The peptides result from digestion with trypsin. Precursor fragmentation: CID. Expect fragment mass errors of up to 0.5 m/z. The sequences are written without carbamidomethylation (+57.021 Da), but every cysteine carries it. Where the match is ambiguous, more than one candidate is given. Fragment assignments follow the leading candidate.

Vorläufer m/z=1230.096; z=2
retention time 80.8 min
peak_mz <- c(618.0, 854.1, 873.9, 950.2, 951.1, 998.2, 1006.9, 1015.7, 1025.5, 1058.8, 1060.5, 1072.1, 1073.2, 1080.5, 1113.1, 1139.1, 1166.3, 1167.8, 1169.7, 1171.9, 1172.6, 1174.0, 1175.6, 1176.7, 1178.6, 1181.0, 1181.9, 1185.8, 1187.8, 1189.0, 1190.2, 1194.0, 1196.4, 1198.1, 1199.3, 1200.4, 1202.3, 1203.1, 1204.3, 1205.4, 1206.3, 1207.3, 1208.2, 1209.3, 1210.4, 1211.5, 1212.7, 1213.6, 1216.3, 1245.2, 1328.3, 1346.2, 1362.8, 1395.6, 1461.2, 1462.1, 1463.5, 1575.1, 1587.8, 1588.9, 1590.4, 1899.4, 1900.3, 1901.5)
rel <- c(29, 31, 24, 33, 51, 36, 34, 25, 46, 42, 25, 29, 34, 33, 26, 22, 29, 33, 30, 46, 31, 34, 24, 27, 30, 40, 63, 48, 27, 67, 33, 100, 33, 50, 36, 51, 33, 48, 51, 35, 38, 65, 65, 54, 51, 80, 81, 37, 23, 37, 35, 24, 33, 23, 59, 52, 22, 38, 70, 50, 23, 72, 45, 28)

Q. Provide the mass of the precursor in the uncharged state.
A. (m/z − 1.00728) × 2 = 2458.177 Da.

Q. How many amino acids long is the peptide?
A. The peptide is 23 residues long.

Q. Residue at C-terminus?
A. Lysine, symbol K.

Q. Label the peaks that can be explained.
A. y11 at 1189.0 | y15 at 1575.1 | y18 +PDL at 1900.3 | b18 at 1899.4 | y11 iso1 at 1190.2 | y18 iso1 at 1901.5

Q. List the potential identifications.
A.
1. TVVEMPDLIDTGDNDLLGADDLK (0.99)

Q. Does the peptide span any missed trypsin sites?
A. It has none.